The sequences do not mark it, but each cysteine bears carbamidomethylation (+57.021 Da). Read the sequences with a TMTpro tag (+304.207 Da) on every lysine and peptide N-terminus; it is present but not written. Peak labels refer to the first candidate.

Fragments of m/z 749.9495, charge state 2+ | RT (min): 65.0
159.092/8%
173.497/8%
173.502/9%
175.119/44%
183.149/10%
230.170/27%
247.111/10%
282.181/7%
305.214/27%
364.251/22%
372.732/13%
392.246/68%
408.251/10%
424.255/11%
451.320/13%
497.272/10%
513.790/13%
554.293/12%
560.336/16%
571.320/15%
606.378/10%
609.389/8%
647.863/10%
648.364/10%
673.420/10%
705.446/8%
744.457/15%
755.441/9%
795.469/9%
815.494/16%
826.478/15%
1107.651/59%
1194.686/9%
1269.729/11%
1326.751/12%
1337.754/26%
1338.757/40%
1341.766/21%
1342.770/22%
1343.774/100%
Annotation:
y1	175.119
internal PAI	282.181
cleaved tag	305.214
a1	364.251
b1	392.246
internal PAIAA	424.255
y4-NH3	497.272
y5-NH3	554.293
b3	560.336
y5	571.320
b4	673.420
b5	744.457
y7	755.441
b6	815.494
y8	826.478
y11	1107.651
Top hit: SPAIAALGPIER
Probability correct: 99%
Modified residues: only the fixed ones | Explained intensity: 46% | Bonds covered: 7 of 11 | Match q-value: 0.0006 | Organism: Rattus norvegicus | Observed mass: 1497.884 Da | Stretches of unproven order: P2-A3, G8-E11

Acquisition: Sample origin: Rattus norvegicus. Recorded for this sample: material: whole brain. Digestion was done with trypsin. The fragmentation method was HCD, and the measurements were made on Orbitrap Fusion.